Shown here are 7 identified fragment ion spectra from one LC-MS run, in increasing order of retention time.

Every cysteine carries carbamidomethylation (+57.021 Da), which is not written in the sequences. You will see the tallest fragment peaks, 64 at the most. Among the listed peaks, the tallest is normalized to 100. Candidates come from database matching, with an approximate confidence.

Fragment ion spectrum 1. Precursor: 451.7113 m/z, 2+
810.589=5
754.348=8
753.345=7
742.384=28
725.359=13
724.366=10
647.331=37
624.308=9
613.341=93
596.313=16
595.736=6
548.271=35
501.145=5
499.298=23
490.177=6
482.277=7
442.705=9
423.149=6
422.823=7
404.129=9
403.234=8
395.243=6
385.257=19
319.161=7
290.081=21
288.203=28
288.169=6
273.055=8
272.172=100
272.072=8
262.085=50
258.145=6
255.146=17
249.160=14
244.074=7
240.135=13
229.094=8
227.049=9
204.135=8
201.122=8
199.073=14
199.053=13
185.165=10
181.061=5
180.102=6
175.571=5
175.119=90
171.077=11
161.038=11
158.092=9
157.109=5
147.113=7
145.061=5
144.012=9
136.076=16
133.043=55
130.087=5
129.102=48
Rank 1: CENNIPR
Confidence: 0.99
Measured neutral mass: 901.408 Da
Peaks accounted for:
m/z 133.043: a1
m/z 157.109: y1-H2O
m/z 158.092: y1-NH3
m/z 175.119: y1
m/z 229.094: int NN
m/z 255.146: y2-NH3
m/z 262.085: a2
m/z 272.072: b2-H2O
m/z 272.172: y2
m/z 290.081: b2
m/z 385.257: y3
m/z 442.705: parent-H2O++
m/z 482.277: y4-NH3
m/z 499.298: y4
m/z 501.145: b4-NH3
m/z 596.313: y5-NH3
m/z 613.341: y5
m/z 724.366: y6-H2O
m/z 725.359: y6-NH3
m/z 742.384: y6

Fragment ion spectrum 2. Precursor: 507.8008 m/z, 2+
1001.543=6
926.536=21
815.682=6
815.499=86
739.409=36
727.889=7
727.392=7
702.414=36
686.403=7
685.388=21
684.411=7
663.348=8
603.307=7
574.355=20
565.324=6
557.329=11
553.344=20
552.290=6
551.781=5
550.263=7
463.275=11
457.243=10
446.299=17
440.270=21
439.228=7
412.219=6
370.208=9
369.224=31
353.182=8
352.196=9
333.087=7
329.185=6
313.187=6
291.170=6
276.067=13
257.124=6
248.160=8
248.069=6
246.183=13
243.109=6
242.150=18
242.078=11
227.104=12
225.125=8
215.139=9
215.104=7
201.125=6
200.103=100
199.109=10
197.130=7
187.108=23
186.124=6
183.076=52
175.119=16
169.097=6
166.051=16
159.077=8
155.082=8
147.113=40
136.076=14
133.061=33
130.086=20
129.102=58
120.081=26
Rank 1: AQLQQSLVK
Confidence: 0.99
Measured neutral mass: 1013.587 Da
Peaks accounted for:
m/z 129.102: y1-H2O
m/z 130.086: y1-NH3
m/z 147.113: y1
m/z 183.076: b2-NH3
m/z 200.103: b2
m/z 201.125: int SL
m/z 215.139: y4-NH3++
m/z 242.150: int QL
m/z 246.183: y2
m/z 257.124: int QQ
m/z 313.187: b3
m/z 329.185: int QSL
m/z 370.208: int QLQ
m/z 446.299: y4
m/z 457.243: int LQQS
m/z 463.275: y8-H2O++
m/z 557.329: y5-NH3
m/z 574.355: y5
m/z 684.411: y6-H2O
m/z 685.388: y6-NH3
m/z 702.414: y6
m/z 815.499: y7
m/z 926.536: y8-NH3

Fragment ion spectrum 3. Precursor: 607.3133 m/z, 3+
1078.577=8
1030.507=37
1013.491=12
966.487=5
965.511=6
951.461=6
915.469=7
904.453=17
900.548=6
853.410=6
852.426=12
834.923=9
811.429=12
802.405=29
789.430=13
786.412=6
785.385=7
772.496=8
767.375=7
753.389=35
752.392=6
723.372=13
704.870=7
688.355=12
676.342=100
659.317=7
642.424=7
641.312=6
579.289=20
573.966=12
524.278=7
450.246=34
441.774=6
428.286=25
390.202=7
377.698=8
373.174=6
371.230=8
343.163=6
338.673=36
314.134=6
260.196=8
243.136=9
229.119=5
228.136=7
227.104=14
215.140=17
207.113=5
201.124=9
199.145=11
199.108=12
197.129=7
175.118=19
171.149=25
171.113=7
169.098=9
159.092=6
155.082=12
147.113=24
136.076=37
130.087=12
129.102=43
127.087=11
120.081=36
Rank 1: TPDYHKLLEYGLNEK
Confidence: 0.99
Measured neutral mass: 1818.918 Da
Peaks accounted for:
m/z 129.102: y1-H2O
m/z 130.087: y1-NH3
m/z 136.076: immonium Y
m/z 147.113: y1
m/z 171.113: a2
m/z 199.108: b2
m/z 243.136: y4-H2O++
m/z 314.134: b3
m/z 373.174: y3-NH3
m/z 390.202: y3
m/z 659.317: b11++
m/z 723.372: y6
m/z 802.405: y13-H2O++
m/z 811.429: y13++
m/z 852.426: y7
m/z 965.511: y8
m/z 1078.577: y9

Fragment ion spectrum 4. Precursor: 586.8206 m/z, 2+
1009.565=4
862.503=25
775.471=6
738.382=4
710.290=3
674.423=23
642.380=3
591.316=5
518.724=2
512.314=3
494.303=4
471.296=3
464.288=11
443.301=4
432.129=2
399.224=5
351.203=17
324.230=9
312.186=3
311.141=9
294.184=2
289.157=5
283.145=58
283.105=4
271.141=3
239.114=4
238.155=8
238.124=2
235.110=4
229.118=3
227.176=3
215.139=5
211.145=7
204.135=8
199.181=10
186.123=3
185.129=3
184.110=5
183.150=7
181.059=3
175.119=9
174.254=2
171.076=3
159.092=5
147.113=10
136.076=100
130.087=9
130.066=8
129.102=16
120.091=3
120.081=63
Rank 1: YFSTPILFGK
Confidence: 0.99
Measured neutral mass: 1171.627 Da
Peaks accounted for:
m/z 120.081: immonium F
m/z 129.102: y1-H2O
m/z 130.087: y1-NH3
m/z 136.076: immonium Y
m/z 147.113: y1
m/z 183.150: int PI-CO
m/z 186.123: y2-H2O
m/z 199.181: int IL-CO
m/z 204.135: y2
m/z 211.145: int PI
m/z 227.176: int IL
m/z 235.110: int FS
m/z 283.145: a2
m/z 311.141: b2
m/z 324.230: int PIL
m/z 351.203: y3
m/z 399.224: int STPI
m/z 464.288: y4
m/z 471.296: int PILF
m/z 674.423: y6
m/z 775.471: y7
m/z 862.503: y8
m/z 1009.565: y9

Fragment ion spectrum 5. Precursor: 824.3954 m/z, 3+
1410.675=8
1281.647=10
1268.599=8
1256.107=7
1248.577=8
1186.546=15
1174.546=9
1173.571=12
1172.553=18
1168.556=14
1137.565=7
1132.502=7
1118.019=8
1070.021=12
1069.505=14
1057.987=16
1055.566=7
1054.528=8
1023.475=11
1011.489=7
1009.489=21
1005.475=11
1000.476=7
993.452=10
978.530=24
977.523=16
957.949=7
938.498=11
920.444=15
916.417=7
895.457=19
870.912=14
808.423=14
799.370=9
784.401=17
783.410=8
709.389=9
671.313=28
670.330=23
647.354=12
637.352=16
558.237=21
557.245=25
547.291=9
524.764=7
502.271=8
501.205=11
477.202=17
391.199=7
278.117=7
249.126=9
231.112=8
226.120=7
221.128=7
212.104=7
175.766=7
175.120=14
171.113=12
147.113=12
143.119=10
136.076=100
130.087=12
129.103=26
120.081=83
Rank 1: LGYNVPSYEYLYNSGEQYALK
Confidence: 0.99
Measured neutral mass: 2470.164 Da
Peaks accounted for:
m/z 129.103: y1-H2O
m/z 130.087: y1-NH3
m/z 136.076: immonium Y
m/z 143.119: a2
m/z 147.113: y1
m/z 171.113: b2
m/z 391.199: int LYN
m/z 477.202: int PSYE
m/z 547.291: b5
m/z 808.423: y7
m/z 870.912: y14++
m/z 895.457: y8
m/z 1005.475: b9-H2O
m/z 1009.489: y9
m/z 1023.475: b9
m/z 1069.505: y18++
m/z 1172.553: y10
m/z 1186.546: b10

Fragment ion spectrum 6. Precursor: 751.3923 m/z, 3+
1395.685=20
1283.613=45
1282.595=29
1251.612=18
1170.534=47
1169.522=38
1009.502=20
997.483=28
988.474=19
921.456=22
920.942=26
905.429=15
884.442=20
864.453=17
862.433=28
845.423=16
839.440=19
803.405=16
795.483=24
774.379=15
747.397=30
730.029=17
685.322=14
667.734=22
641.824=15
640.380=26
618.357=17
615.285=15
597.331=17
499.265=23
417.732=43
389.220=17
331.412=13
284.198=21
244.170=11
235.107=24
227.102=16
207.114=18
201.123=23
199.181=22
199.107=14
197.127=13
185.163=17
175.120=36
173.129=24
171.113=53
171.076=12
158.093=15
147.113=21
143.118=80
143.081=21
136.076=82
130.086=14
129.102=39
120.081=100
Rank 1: GILQGTSSLLLCFDESEVRK
Confidence: 0.99
Measured neutral mass: 2251.155 Da
Peaks accounted for:
m/z 120.081: immonium F
m/z 129.102: y1-H2O
m/z 130.086: y1-NH3
m/z 143.118: a2
m/z 147.113: y1
m/z 171.113: b2
m/z 284.198: b3
m/z 618.357: y5
m/z 747.397: y6
m/z 862.433: y7
m/z 920.942: y16++
m/z 1009.502: y8
m/z 1169.522: y9
m/z 1170.534: y9 isotope
m/z 1282.595: y10
m/z 1395.685: y11

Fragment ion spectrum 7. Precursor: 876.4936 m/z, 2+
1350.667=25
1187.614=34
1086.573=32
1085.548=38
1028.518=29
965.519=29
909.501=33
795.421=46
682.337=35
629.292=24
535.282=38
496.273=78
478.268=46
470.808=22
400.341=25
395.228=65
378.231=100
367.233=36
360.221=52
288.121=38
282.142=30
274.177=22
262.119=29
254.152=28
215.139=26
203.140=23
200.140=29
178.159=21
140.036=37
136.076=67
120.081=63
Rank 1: (pyro)-QAVITGELIEIISGAAAL
Confidence: 0.90
Measured neutral mass: 1750.973 Da
Peaks accounted for:
m/z 203.140: y2
m/z 254.152: a3
m/z 274.177: y3
m/z 282.142: b3
m/z 367.233: a4
m/z 395.228: b4
m/z 478.268: b5-H2O
m/z 496.273: b5
m/z 535.282: b6-H2O
m/z 682.337: b7
m/z 795.421: b8

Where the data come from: Proteins were subjected to digestion with trypsin. What were the spectra measured on? Q Exactive HF.